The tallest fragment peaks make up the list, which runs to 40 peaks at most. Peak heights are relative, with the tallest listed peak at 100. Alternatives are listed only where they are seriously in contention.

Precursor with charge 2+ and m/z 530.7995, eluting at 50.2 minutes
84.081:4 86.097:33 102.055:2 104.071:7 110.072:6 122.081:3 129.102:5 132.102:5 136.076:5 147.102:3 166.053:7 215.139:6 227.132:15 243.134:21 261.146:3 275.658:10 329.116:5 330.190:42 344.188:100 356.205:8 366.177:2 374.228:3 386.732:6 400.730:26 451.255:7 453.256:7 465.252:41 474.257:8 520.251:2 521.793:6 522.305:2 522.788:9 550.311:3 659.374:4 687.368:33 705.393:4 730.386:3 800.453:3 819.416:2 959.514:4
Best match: RQAPPHIEL
Confidence: 99%
Mods: none
Formula: C47H77N15O13
Calculated monoisotopic mass: 1059.5825 Da
Precursor mass error: +1.8 ppm
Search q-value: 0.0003
Protein match: PALM2-AKAP2 fusion protein (PALM2AKAP2, Q9Y2D5)
Residues: 340-348
Neutral mass: 1059.584 Da
Stretches of unproven order: R1-A3
Fragment assignments: b6²⁺ (344.188), b8²⁺ (465.252), L/I immonium (86.097), b6 (687.368), b7²⁺ (400.730), y2-H2O (243.134), b4²⁺ (227.132), b5²⁺ (275.658), b3 (356.205), b4 (453.256), parent-H2O²⁺ (521.793), H immonium (110.072), y1 (132.102), a6 (659.374), y6 (705.393), b7 (800.453), b5 (550.311), y3 (374.228), y2 (261.146), E immonium (102.055)

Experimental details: The sample analysed here came from Homo sapiens. Enzyme: none (no digestion step). Peptides were fragmented with HCD and the spectra were recorded on Q Exactive.